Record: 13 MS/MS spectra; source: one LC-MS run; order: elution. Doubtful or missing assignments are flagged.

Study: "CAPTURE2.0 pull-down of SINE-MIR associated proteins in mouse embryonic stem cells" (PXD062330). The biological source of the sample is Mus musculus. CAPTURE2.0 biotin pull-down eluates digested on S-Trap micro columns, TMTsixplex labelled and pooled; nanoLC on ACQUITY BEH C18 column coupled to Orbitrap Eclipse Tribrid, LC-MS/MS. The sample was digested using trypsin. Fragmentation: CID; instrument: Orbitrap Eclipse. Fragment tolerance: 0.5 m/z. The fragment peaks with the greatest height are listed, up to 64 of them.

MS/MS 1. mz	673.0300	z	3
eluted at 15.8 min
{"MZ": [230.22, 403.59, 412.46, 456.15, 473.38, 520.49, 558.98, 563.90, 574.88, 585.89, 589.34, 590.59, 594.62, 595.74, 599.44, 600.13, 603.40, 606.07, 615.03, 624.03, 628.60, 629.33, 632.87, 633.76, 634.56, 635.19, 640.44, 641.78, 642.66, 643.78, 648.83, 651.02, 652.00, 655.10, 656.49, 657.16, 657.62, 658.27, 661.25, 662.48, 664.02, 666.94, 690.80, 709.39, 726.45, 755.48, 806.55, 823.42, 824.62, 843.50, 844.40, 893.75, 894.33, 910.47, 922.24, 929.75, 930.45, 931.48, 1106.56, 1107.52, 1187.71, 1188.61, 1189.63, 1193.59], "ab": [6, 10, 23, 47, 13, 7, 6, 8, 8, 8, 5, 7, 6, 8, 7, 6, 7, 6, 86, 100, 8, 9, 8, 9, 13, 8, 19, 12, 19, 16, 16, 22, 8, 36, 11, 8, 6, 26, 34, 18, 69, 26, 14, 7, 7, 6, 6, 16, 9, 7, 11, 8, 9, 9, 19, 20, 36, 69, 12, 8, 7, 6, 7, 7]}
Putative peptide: (+229.16)-TTNDSAASESPPPK(+229.16)R as its M+1 isotope
Chance of being right: 0.99
Next best: nothing close
Calculated monoisotopic mass: 2015.0689 Da; Protein match: DNA (cytosine-5)-methyltransferase 3B (Dnmt3b, O88509)
Annotation: 412.46 y5++ | 456.15 y6++ | 520.49 y7++ | 563.90 y8++ | 599.44 y9++ | 629.33 y3 | 635.19 y10++ | 661.25 b4 | 666.94 precursor-H2O+++ | 709.39 y4-NH3 | 726.45 y4 | 823.42 y5 | 843.50 y14++ | 910.47 y6 | 1106.56 b9 | 1107.52 b9 iso1 | 1193.59 b10

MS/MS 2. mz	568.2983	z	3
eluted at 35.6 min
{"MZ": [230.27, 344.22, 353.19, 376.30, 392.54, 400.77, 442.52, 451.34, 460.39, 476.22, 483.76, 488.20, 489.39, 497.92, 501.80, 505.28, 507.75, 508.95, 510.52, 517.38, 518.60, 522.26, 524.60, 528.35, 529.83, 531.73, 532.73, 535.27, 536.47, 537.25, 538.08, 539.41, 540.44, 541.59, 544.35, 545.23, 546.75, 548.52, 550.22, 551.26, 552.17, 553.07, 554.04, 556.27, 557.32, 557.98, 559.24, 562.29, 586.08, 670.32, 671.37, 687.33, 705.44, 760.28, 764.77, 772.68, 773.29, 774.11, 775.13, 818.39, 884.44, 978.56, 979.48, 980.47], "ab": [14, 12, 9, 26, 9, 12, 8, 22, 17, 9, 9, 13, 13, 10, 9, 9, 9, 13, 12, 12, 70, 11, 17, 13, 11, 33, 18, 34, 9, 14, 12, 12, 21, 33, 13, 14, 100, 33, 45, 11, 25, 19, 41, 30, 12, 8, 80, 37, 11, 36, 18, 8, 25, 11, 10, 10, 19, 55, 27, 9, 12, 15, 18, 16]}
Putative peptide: (+229.16)-VM(+15.99)QTLTLGEDHGR as its M+1 isotope
Chance of being right: 0.99
Next best: nothing close
Calculated monoisotopic mass: 1700.8719 Da; Protein match: Proliferation marker protein Ki-67 (Mki67, E9PVX6)
Annotation: 392.54 y7++ | 460.39 b6++ | 476.22 b2 | 545.23 b8++ | 550.22 y10++ | 562.29 precursor-H2O+++ | 670.32 y6 | 671.37 y6 iso1 | 687.33 y12++ or b4-H2O | 705.44 b4 | 818.39 b5 | 884.44 y8

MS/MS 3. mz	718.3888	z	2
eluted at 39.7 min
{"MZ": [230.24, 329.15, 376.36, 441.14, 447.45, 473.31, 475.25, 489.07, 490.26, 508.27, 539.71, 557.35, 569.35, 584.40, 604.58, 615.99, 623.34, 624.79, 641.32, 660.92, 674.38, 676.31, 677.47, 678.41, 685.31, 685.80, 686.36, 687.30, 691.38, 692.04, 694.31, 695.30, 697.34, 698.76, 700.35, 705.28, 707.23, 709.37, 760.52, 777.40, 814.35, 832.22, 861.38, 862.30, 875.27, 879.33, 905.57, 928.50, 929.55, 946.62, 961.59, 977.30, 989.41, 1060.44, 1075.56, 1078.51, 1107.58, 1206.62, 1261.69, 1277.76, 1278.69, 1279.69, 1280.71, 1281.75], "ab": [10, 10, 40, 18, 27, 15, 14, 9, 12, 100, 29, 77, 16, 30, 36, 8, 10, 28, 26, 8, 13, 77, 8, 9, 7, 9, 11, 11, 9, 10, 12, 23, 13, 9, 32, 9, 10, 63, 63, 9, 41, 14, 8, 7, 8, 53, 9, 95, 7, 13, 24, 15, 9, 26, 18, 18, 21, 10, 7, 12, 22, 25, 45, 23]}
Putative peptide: (+229.16)-VIDQQN(+0.98)GLYR
Chance of being right: 0.98
Next best: nothing close
Calculated monoisotopic mass: 1434.7670 Da; Protein match: Replication protein A 70 kDa DNA-binding subunit (Rpa1, Q8VEE4)
Annotation: 329.15 b1 | 376.36 y6++ | 490.26 y4-H2O | 508.27 y4 | 557.35 b3 | 623.34 y5 | 685.31 b4 | 709.37 precursor-H2O++ | 861.38 y7-H2O | 879.33 y7 | 928.50 b6 | 929.55 b6 iso1 | 1107.58 y9 | 1261.69 b9

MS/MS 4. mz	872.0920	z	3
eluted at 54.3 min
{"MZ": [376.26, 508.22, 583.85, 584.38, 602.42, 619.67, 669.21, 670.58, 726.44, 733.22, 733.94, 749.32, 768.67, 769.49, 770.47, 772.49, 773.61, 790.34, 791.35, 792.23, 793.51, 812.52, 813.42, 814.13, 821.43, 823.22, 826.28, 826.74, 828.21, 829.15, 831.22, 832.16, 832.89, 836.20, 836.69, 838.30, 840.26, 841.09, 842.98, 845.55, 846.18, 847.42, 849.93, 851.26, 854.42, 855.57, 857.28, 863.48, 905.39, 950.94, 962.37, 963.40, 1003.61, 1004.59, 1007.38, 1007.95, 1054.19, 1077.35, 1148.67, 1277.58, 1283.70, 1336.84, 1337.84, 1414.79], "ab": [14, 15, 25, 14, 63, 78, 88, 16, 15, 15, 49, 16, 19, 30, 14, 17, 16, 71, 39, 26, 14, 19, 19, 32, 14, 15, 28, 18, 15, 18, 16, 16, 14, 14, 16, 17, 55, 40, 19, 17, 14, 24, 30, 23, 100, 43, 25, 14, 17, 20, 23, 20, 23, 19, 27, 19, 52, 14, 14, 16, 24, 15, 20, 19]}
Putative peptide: (+229.16)-GATGATTTIYAVEADGDPNAGFER as its M+1 isotope
Chance of being right: 0.90
Next best: nothing close
Calculated monoisotopic mass: 2612.2557 Da; Protein match: Chromodomain-helicase-DNA-binding protein 1 (Chd1, P40201)
Annotation: 508.22 y4 | 669.21 b12++ | 733.22 b13++ | 790.34 y7 | 791.35 y7 iso1 | 826.28 b15++ | 905.39 y8 | 962.37 y9 | 1003.61 b9 | 1004.59 b9 iso1 | 1077.35 y10 | 1148.67 b10-H2O or y11 | 1277.58 y12 | 1336.84 b12

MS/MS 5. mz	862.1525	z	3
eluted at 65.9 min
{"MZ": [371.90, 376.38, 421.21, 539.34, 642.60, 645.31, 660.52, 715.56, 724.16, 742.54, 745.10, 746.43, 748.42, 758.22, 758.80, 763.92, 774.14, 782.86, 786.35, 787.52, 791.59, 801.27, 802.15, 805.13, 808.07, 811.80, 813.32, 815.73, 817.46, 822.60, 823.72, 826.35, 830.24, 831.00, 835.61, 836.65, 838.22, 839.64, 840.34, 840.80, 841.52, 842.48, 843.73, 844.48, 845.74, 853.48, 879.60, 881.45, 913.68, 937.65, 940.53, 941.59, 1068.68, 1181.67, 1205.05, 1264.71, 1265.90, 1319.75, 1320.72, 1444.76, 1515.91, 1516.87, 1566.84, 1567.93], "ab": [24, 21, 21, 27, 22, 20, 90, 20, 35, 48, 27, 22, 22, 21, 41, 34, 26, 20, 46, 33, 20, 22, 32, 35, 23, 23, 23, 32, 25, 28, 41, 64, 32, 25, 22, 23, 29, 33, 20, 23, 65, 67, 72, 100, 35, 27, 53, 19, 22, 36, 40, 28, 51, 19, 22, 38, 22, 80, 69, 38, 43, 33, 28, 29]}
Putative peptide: (+229.16)-STPNIVVQPVPEVIHVQLNDR as its M+1 isotope
Chance of being right: 0.90
Next best: nothing close
Calculated monoisotopic mass: 2582.4383 Da; Protein match: Zinc finger protein 292 (Zfp292, Q9Z2U2)
Annotation: 371.90 b5++ | 645.31 y5 | 660.52 y11++ | 742.54 b5 | 758.80 y13++ | 822.60 y14++ | 841.52 b6 | 881.45 y7 | 940.53 b7 | 941.59 b7 iso1 | 1068.68 b8 | 1205.05 b20++ | 1264.71 b10 | 1265.90 b10 iso1 | 1319.75 y11 | 1320.72 y11 iso1 | 1515.91 y13 | 1516.87 y13 iso1

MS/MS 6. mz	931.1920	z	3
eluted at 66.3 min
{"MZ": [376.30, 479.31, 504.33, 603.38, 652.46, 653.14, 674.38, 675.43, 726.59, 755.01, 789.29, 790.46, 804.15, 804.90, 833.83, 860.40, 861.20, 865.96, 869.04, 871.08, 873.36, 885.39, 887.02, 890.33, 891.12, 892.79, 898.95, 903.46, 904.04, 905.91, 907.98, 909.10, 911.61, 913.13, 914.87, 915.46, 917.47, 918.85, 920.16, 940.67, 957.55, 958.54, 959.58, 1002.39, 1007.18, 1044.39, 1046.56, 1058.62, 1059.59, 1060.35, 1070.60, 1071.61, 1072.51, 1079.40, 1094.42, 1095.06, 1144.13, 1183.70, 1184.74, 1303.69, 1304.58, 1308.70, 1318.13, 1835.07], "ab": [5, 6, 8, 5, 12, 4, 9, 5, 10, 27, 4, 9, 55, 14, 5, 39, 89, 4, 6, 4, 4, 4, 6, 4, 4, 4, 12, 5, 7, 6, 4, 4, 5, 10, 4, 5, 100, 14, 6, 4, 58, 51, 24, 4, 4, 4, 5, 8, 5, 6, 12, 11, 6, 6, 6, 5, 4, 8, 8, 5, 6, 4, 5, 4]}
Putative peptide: (+229.16)-EK(+229.16)EN(+0.98)SEGAFGVLLPADAVQK(+229.16) as its M+1 isotope
Chance of being right: 0.70
Next best: (+229.16)-EK(+229.16)ENSEGAFGVLLPADAVQK(+229.16) as its M+2 isotope, 0.20
Protein match: Histone-lysine N-methyltransferase, H3 lysine-36 specific (Nsd1, O88491)
Annotation, assuming the first: 376.30 y1 | 479.31 y7++ | 504.33 y2 | 603.38 y3 | 674.38 y4 | 675.43 y4 iso1 | 726.59 b9++ | 755.01 b10++ | 804.15 b11++ | 860.40 y6 | 861.20 b12++ | 917.47 b13++ | 957.55 y7 | 1070.60 y8 | 1095.06 b17++ | 1144.13 b18++ | 1183.70 y9 | 1304.58 b8

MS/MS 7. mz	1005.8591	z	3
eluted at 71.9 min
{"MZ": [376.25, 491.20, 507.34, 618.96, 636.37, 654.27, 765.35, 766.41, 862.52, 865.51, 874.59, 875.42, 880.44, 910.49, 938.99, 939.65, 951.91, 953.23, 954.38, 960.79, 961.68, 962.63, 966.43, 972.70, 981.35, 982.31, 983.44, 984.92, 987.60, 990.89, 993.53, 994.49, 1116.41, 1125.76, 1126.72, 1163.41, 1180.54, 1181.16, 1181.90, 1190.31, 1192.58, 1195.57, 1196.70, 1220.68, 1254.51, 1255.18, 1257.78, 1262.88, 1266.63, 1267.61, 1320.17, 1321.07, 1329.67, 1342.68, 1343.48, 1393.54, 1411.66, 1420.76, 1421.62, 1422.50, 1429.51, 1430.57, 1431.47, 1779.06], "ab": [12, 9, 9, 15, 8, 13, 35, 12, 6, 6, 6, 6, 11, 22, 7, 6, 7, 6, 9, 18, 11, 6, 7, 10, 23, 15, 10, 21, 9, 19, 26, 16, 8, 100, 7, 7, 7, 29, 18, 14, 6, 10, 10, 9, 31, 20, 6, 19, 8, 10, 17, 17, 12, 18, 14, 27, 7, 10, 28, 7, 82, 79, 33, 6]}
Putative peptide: (+229.16)-TC(+57.02)YPLESRPTLSLATITDEEMK(+229.16) as its M+2 isotope
Chance of being right: 0.99
Next best: nothing close
Calculated monoisotopic mass: 3012.5554 Da; Protein match: Nuclear mitotic apparatus protein 1 (Numa1, E9Q7G0)
Annotation: 376.25 y1 | 491.20 b2 | 507.34 y2 | 618.96 b8++ | 636.37 y3 | 654.27 b3 | 765.35 y4 | 766.41 y4 iso1 | 862.52 y5-H2O | 865.51 b13-H2O++ | 874.59 b13++ | 880.44 y5 | 960.79 b15++ | 981.35 y6 | 982.31 y6 iso1 | 993.53 b6 | 994.49 b6 iso1 | 1195.57 y8 | 1254.51 b20++ | 1266.63 y9

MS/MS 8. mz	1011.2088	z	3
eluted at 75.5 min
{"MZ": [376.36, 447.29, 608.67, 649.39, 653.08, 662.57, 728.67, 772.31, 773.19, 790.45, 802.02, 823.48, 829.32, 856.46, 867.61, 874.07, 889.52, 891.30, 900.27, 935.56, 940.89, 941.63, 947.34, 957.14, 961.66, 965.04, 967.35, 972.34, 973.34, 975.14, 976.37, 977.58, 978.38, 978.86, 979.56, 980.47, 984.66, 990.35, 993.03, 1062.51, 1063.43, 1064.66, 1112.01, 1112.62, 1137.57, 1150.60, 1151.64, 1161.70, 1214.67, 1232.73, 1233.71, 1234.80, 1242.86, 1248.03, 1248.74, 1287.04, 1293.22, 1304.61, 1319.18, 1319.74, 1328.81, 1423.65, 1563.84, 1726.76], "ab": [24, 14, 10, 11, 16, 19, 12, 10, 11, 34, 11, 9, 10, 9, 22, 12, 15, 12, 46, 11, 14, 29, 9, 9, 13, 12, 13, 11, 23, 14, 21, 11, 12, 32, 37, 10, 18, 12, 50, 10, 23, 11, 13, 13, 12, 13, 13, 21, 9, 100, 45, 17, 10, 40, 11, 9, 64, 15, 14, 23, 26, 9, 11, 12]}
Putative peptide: (+229.16)-IANSLTGSSTAPGSFLFSSSVQNTAK(+229.16) as its M+1 isotope
Chance of being right: 0.99
Next best: nothing close
Calculated monoisotopic mass: 3029.6075 Da; Protein match: Histone-lysine N-methyltransferase, H3 lysine-36 specific (Nsd1, O88491)
Annotation: 376.36 y1 | 447.29 y2 | 649.39 y10++ | 662.57 y4 | 728.67 b14-H2O++ or b5 | 790.45 y5 | 802.02 b15-H2O++ | 829.32 b6 | 867.61 b16++ | 889.52 y6 | 900.27 y15++ | 935.56 y16++ | 940.89 b17++ | 976.37 y7 | 984.66 b18++ | 1062.51 b20-H2O++ | 1063.43 y8 | 1150.60 y9 | 1161.70 b10 | 1214.67 b11-H2O | 1232.73 b11 | 1233.71 b11 iso1 | 1319.18 b25-H2O++

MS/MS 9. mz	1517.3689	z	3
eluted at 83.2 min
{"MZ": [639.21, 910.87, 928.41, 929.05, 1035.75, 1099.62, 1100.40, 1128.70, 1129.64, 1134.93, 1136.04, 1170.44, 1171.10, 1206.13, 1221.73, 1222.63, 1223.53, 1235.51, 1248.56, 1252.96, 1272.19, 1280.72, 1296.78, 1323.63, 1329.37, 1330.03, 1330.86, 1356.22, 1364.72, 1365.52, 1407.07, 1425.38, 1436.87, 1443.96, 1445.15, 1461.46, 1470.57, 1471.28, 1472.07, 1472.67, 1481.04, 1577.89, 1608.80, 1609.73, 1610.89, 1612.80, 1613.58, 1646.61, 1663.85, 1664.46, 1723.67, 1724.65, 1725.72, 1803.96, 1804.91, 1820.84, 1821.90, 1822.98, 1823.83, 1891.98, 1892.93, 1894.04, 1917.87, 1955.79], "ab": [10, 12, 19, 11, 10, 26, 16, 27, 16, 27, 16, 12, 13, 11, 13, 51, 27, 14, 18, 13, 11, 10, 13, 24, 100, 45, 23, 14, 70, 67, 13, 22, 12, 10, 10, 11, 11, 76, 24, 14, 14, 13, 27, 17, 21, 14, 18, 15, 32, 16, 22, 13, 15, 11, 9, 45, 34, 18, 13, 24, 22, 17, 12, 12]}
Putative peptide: (+229.16)-K(+229.16)EPDAEPAEGEEEEAQAATTDAPN(+0.98)GDLTPEMILSMMDR as its M+2 isotope
Chance of being right: 0.90
Next best: nothing close
Calculated monoisotopic mass: 4547.0919 Da; Protein match: Transcriptional repressor CTCF (Ctcf, Q61164)
Annotation: 639.21 y5 | 928.41 b4 | 1035.75 b15++ | 1099.62 b16++ | 1128.70 b6 | 1129.64 b6 iso1 | 1222.63 y10 | 1223.53 y10 iso1 | 1296.78 b8 | 1323.63 y11 | 1329.37 b21++ | 1364.72 b22++ | 1436.87 y12 | 1470.57 b24++ | 1608.80 y14 | 1609.73 y14 iso1 | 1613.58 b27++ | 1663.85 b28++ | 1723.67 y15 | 1724.65 y15 iso1 | 1820.84 y16 | 1821.90 y16 iso1 | 1891.98 y17 | 1892.93 y17 iso1 | 1955.79 b33++

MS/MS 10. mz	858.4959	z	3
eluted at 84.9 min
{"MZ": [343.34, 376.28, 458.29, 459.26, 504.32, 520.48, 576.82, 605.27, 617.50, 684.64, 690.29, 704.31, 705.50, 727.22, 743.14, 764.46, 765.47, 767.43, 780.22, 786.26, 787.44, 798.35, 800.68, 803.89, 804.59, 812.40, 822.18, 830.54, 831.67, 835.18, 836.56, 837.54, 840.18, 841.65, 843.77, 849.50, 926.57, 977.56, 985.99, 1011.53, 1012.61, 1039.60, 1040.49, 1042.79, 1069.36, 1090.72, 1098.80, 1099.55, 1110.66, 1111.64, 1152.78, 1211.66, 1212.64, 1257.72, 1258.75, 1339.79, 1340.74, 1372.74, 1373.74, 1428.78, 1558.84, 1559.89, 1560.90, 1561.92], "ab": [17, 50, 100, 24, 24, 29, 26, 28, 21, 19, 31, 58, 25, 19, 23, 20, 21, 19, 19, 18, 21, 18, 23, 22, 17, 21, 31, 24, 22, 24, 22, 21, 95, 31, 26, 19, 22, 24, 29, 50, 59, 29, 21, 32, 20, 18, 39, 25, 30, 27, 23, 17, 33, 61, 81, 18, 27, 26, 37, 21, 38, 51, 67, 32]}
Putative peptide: (+229.16)-QQLGAAQILQSDLLPILTQHR as its M+1 isotope
Chance of being right: 0.80
Next best: nothing close
Annotation: 458.29 a2 | 520.48 b8++ | 684.64 b11++ | 767.43 y6 | 798.35 b6 or b13++ | 926.57 b7 | 977.56 y8 | 1039.60 b8 | 1040.49 b8 iso1 | 1090.72 y9 | 1152.78 b9

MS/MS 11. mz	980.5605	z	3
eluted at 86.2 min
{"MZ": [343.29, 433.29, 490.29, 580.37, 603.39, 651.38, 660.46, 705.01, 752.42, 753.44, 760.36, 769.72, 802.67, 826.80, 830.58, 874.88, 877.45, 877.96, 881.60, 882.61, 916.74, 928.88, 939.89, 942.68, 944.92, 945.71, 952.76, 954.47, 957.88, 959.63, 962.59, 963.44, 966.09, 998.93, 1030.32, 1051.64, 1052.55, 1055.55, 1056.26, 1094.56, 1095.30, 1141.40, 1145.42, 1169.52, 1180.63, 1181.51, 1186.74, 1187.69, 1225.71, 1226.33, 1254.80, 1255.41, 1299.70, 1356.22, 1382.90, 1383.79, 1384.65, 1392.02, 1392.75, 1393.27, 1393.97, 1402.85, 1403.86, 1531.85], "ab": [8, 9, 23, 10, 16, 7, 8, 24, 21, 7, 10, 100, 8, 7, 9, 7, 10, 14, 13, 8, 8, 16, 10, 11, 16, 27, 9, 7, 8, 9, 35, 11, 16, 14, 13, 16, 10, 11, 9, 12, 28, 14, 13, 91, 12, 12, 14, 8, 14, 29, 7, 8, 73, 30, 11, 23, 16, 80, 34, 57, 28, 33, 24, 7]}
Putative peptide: (+229.16)-LFIGGLN(+0.98)TETNEK(+229.16)ALEAVFGK(+229.16)
Chance of being right: 0.65
Next best: (+229.16)-LFIGGLNTETN(+0.98)EK(+229.16)ALEAVFGK(+229.16), 0.20
Annotation, assuming the first: 343.29 b1 | 433.29 y2 | 490.29 b2 | 580.37 y3 | 603.39 b3 | 660.46 b4 | 760.36 b12++ | 830.58 b6 | 945.71 b7 | 1055.55 y15++ | 1169.52 y18++ | 1180.63 b18++ | 1225.71 y19++ | 1299.70 y20++ | 1402.85 y9-H2O | 1403.86 y9-H2O iso1 | 1531.85 y10-H2O

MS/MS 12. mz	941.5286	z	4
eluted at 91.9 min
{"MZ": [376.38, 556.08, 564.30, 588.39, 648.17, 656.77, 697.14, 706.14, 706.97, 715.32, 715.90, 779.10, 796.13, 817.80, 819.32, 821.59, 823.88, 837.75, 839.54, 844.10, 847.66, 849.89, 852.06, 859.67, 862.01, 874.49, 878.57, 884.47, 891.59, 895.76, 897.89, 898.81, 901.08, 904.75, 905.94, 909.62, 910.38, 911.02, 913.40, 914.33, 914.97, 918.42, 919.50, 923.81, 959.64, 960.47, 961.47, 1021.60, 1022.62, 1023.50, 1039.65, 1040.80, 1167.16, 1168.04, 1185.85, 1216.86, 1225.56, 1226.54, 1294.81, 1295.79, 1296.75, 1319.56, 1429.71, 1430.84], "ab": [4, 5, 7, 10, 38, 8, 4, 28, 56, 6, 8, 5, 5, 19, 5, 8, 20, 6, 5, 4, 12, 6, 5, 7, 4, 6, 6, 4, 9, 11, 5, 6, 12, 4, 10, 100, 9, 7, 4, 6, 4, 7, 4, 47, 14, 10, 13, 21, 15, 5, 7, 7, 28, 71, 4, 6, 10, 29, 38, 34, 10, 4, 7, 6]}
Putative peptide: (+229.16)-MNIPSTSPWSVPLPLATVFTVPSPAPEVQLK(+229.16) as its M+1 isotope
Chance of being right: 0.80
Next best: nothing close
Annotation: 376.38 y1 | 556.08 y8++ | 588.39 b3 | 648.17 y10++ | 821.59 y13++ | 961.47 b16++ | 1039.65 b8-H2O | 1167.16 y20++ | 1216.86 y21++ | 1225.56 b9-H2O or b21-H2O++ | 1226.54 b9-NH3 or b21-NH3++ | 1294.81 y10 | 1295.79 y10 iso1 | 1429.71 b11 | 1430.84 b11 iso1

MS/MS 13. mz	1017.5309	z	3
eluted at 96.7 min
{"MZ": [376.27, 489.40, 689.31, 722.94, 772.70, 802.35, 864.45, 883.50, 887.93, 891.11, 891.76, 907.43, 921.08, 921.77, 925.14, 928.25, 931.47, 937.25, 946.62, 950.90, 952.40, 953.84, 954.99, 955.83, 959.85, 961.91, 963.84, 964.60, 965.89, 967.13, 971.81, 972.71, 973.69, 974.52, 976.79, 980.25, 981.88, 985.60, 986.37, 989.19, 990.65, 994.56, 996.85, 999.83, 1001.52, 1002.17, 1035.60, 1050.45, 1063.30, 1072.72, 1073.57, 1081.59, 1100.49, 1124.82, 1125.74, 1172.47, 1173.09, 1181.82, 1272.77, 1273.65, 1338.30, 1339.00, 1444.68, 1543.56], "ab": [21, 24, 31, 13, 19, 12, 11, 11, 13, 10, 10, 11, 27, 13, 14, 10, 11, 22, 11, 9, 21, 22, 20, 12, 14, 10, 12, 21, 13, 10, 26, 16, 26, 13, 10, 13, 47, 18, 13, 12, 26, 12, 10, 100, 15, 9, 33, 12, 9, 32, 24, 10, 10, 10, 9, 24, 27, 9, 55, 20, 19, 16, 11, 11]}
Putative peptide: (+229.16)-C(+57.02)LNNAEAAEEIVDC(+57.02)ITESLSILK(+229.16)
Chance of being right: 0.90
Next best: nothing close
Calculated monoisotopic mass: 3049.5717 Da; Protein match: U2 snRNP-associated SURP motif-containing protein (U2surp, Q6NV83)
Annotation: 376.27 y1 | 489.40 y2 | 689.31 y4 | 722.94 b11++ | 772.70 b12++ | 802.35 b5 | 925.14 y14++ | 931.47 b6 | 1072.72 b17-H2O++ | 1081.59 b17++ | 1181.82 b19++ | 1272.77 b21-H2O++ | 1338.30 b22++ | 1444.68 b11